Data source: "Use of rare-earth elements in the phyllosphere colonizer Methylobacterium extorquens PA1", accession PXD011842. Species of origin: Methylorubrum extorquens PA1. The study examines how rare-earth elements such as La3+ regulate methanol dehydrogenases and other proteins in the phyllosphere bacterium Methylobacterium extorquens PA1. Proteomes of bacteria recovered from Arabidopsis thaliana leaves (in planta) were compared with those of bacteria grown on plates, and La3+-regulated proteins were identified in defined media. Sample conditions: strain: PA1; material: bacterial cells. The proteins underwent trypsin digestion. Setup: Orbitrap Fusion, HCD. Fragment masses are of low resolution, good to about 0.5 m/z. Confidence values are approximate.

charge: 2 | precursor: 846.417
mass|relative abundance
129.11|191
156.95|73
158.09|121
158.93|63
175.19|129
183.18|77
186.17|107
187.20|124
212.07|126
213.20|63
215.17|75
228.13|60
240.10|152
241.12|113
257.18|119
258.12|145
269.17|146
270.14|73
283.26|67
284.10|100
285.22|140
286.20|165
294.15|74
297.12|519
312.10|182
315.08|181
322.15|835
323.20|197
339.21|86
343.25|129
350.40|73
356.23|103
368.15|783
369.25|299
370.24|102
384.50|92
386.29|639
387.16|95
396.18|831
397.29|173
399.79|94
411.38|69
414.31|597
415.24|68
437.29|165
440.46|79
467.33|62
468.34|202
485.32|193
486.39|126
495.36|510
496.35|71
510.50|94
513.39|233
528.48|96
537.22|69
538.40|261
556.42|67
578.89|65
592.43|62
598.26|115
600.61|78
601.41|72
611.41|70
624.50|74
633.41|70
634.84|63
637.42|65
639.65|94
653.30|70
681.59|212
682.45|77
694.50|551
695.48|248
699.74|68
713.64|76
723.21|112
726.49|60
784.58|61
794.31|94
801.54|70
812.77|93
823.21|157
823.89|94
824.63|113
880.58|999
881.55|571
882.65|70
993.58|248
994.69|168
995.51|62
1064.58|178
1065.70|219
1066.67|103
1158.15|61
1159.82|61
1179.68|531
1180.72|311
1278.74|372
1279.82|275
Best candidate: EGAGVVDALGEGVTDFR
Chance of being right: 0.99
Other contenders: none in contention
Modified residues: none
Formula: C72H114N20O27
Calculated monoisotopic mass: 1690.8162 Da
Share of listed intensity explained: 52%
Bond coverage: 14 of 16
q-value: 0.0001
Neutral mass: 1690.819 Da
Peak labels:
y(1) 175.19
b(2) 187.20
b(3)-H2O 240.10
b(3) 258.12
b(4)-H2O 297.12
b(4) 315.08
y(2) 322.15
a(5) 386.29
b(5) 414.31
b(5) M+1 415.24
y(3) 437.29
a(6) 485.32
b(6)-H2O 495.36
b(6) 513.39
y(4) 538.40
b(7)-NH3 611.41
y(5) 637.42
y(6) 694.50
y(6) M+1 695.48
a(9) 784.58
y(8) 880.58
y(8) M+1 881.55
y(9) 993.58
y(9) M+1 994.69
y(10) 1064.58
y(11) 1179.68
y(11) M+1 1180.72
y(12) 1278.74
y(12) M+1 1279.82